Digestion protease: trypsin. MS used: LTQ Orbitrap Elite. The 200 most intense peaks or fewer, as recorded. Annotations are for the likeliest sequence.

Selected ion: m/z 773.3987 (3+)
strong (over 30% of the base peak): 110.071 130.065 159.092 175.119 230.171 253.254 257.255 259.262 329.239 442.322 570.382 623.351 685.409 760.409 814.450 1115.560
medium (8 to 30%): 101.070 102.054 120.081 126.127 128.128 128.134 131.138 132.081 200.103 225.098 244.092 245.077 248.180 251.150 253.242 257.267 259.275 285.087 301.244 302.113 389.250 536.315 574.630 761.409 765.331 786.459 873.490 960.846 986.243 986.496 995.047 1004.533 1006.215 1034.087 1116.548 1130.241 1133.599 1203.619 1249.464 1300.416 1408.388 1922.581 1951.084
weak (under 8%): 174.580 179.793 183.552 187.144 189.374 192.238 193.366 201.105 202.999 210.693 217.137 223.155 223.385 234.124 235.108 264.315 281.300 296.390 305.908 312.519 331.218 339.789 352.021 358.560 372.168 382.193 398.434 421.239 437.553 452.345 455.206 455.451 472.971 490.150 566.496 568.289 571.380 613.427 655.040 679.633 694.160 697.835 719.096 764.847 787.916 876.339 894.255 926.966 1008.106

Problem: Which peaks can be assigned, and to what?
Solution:
mz,ion
175.119,y1 +R
389.250,y3 +TL
536.315,y4 +F
623.351,y5 +S
760.409,y6 +H
873.490,y7 +L
1004.533,y8 +M
1203.619,y10 +AQ
329.239,b1 +[+229.1629]-V
442.322,b2 +L
570.382,b3 +Q
685.409,b4 +D
814.450,b5 +E
1115.560,b7 +WD
301.244,a1
786.459,a5
200.103,internal-AQ
223.155,internal-LH-CO
225.098,internal-HS
235.108,internal-SF
244.092,internal-QD
245.077,internal-DE
251.150,internal-LH
302.113,internal-WD
372.168,internal-HSF
382.193,internal-MLH
101.070,Imm-Q
102.054,Imm-E
110.071,Imm-H
120.081,Imm-F
159.092,Imm-W
230.171,tag ion
126.127,reporter
128.128,reporter
128.134,reporter
131.138,reporter
201.105,internal-AQ isotope
571.380,b3 isotope
761.409,y6 isotope

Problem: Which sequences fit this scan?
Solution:
- [+229.1629]-VLQDEWDAQMLHSFTLR, confident, 99%

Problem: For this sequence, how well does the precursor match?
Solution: The theoretical m/z is 773.3982, which gives an error of +0.6 ppm.